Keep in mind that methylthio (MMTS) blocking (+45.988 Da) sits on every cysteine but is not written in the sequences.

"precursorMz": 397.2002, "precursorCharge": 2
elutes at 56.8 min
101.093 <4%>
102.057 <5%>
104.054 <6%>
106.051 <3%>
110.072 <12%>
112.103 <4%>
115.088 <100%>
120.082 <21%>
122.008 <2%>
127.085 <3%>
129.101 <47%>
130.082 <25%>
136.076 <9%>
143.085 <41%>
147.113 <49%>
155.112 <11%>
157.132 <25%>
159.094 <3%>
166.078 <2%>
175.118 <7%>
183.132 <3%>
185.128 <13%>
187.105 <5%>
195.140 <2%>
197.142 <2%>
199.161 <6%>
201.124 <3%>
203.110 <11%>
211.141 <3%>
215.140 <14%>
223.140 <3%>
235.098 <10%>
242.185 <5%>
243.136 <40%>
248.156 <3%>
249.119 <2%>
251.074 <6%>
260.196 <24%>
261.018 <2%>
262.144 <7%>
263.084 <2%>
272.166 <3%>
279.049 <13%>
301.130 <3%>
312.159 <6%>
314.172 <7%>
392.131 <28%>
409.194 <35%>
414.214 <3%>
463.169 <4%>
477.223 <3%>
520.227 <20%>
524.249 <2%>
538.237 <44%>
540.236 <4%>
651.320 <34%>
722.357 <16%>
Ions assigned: 115.088 is a2, 129.101 is y1-H2O, 147.113 is y1, 185.128 is int. AI, 215.140 is int. IE-CO, 242.185 is y2-H2O, 243.136 is int. IE, 260.196 is y2, 279.049 is int. EC, 314.172 is int. AIE, 392.131 is int. IEC, 409.194 is y3, 463.169 is int. AIEC, 520.227 is y4-H2O, 538.237 is y4, 651.320 is y5, 722.357 is y6
Candidate: AAIECLK (very high, 99%)
Elemental formula: C33H60N8O10S2 | Theoretical neutral mass: 792.3874 Da | Precursor error: -1.9 ppm | Bonds covered: 6 of 6 | Order not shown by the fragments: none

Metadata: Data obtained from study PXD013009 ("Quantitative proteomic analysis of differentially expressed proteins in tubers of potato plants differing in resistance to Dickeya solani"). Sample from Solanum tuberosum. Recorded for this sample: material: tuber tissue. Proteolytic enzyme: trypsin. Source instrument: Q Exactive.